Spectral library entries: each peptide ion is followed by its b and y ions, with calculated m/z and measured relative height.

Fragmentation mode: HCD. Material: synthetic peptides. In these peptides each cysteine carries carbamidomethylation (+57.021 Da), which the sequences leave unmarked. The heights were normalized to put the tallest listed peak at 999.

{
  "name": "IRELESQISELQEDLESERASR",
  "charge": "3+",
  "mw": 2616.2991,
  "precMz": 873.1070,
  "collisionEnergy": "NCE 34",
  "mz": [474.249,175.119,856.452,353.186,1174.564,1185.611,641.362,988.980,1670.823,245.148,531.762,716.855,824.892,969.536,333.188,1110.043,596.284,945.464,660.313],
  "intensity": [999,919,484,443,330,329,307,289,244,231,223,208,185,160,127,105,86,84,73],
  "annotation": ["y8^2+","y1","b7","y6^2+","y20^2+","b10","b5","y17^2+","b14","y4^2+","y9^2+","y12^2+","y14^2+","b8","y3","y19^2+","y10^2+","y16^2+","y11^2+"]
}

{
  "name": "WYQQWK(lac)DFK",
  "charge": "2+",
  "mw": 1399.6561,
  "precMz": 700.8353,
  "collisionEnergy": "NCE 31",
  "mz": [147.113,1214.584,795.404,609.324,294.181,1051.521,409.208,350.150,923.462,478.208,607.796,305.166,1254.558],
  "intensity": [999,777,741,657,601,534,509,440,322,174,67,51,51],
  "annotation": ["y1","y8","y5","y4","y2","y7","y3","b2","y6","b3","y8^2+","y4^2+","b8"]
}

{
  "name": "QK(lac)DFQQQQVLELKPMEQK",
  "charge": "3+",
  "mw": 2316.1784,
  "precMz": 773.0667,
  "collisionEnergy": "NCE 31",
  "mz": [632.307,147.113,719.336,1115.613,760.402,735.903,995.009,1214.681,847.394,937.496,591.277,360.172,1103.512,873.486,404.214,275.171,329.182,444.209,601.794,658.336,558.310,316.657,501.768,799.932,843.446,535.254,380.705,138.089,552.259],
  "intensity": [999,797,519,513,467,368,345,331,324,314,229,212,212,209,204,192,177,175,111,92,70,69,66,41,35,29,27,19,18],
  "annotation": ["y5","y1","b5","y9","y6","y12^2+","y16^2+","y10","b6","y15^2+","b4","b5^2+","b8","y7","y3","y2","b2","b3","b9^2+","b10^2+","y9^2+","y5^2+","y8^2+","y13^2+","b13^2+","y4","y6^2+","y2^2+","b8^2+"]
}

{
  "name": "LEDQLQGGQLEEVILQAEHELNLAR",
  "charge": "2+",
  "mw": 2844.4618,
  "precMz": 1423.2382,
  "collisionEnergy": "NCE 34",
  "mz": [852.469,1293.691,1180.607,1052.548,175.119,358.161,243.134,1406.775,586.367,981.511,486.219,715.410,599.304,1763.929,727.362],
  "intensity": [999,934,842,830,810,742,691,646,557,523,510,437,328,320,304],
  "annotation": ["y7","y11","y10","y9","y1","b3","b2","y12","y5","y8","b4","y6","b5","y15","b6"]
}

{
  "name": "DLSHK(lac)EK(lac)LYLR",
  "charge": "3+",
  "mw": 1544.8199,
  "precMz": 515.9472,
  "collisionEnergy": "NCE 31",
  "mz": [451.266,175.119,288.203,564.350,659.362,1093.625,615.846,782.368,229.118,893.509,764.466,453.209,653.325,982.484,548.288,491.746,547.316,447.258,316.150,391.688,382.737,282.679,715.904,1095.568],
  "intensity": [999,989,871,632,565,367,214,195,176,161,153,152,108,97,92,80,65,59,40,37,28,22,14,10],
  "annotation": ["y3","y1","y2","y4","y9^2+","y7","y8^2+","b6","b2","y6","y5","b4","b5","b7","b8^2+","b7^2+","y7^2+","y6^2+","b3","b6^2+","y5^2+","y4^2+","y10^2+","b8"]
}

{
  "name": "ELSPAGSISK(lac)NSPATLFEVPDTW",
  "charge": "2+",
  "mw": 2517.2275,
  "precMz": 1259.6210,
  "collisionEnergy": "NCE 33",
  "mz": [518.225,306.145,205.097,617.293,1243.616,421.172,330.166],
  "intensity": [999,584,189,115,82,63,59],
  "annotation": ["y4","y2","y1","y5","b12","y3","b3"]
}

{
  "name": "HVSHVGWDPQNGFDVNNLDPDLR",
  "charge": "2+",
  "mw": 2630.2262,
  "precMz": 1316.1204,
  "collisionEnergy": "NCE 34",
  "mz": [500.283,288.203,918.422,1713.819,560.294,175.119,324.167,237.135,461.226,1055.548,617.315,1198.057,803.395],
  "intensity": [999,789,471,302,172,166,136,133,129,101,67,57,54],
  "annotation": ["y4","y2","b8","y15","b5","y1","b3","b2","b4","y9","b6","y21^2+","b7"]
}

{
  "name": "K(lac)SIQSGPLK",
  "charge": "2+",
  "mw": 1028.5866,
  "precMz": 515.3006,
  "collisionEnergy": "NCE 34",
  "mz": [414.271,357.250,147.113,742.446,501.303,629.362,260.197,288.155,401.239,529.298],
  "intensity": [999,520,500,241,153,139,135,110,54,18],
  "annotation": ["y4","y3","y1","y7","y5","y6","y2","b2","b3","b4"]
}

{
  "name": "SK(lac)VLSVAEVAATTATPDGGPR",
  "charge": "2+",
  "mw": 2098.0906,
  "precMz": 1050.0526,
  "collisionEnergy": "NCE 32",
  "mz": [387.224,598.294,1114.549,972.474,288.155,699.342,386.215,1413.697,770.379,871.427,1043.512,1342.660,500.308,1213.617,175.119,1599.797,1713.891,1056.594,587.340,886.488,1512.765,1712.881,985.556,272.172,1127.631,665.367,757.445,686.408,707.352,1228.678,607.312],
  "intensity": [999,724,674,584,562,527,525,394,364,356,342,291,282,267,201,186,161,136,116,102,99,92,82,59,51,50,40,33,26,22,13],
  "annotation": ["b3","y6","y12","y10","b2","y7","y4","y15","y8","y9","y11","y14","b4","y13","y1","y17","b17","b10","b5","b8","y16","y18","b9","y2","b11","b13^2+","b7","b6","y15^2+","b12","y13^2+"]
}

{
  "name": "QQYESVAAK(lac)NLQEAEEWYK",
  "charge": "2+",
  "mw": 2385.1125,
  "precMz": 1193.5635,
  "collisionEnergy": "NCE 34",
  "mz": [1651.796,1309.606,1509.722,496.255,1082.479,310.176,825.378,625.298,147.113,1580.759,754.341,954.420,1195.563,1750.865,826.402],
  "intensity": [999,979,803,685,603,598,584,559,555,552,514,457,403,269,166],
  "annotation": ["y13","y10","y11","y3","y8","y2","y6","y4","y1","y12","y5","y7","y9","y14","y13^2+"]
}

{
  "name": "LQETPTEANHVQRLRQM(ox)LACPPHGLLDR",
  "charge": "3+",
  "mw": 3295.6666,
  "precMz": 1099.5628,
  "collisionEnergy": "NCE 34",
  "mz": [175.119,569.293,573.336,403.230,371.193,290.146,242.150,516.314,404.227],
  "intensity": [999,994,764,627,441,320,250,249,91],
  "annotation": ["y1","b5","y5","y3","b3","y2","b2","y4","y7^2+"]
}

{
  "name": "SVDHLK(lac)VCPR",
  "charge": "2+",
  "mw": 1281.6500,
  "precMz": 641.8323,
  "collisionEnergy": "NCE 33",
  "mz": [439.194,175.119,187.108,552.278,752.394,491.269,272.172,851.462],
  "intensity": [999,729,502,476,350,270,243,155],
  "annotation": ["b4","y1","b2","b5","b6","y7^2+","y2","b7"]
}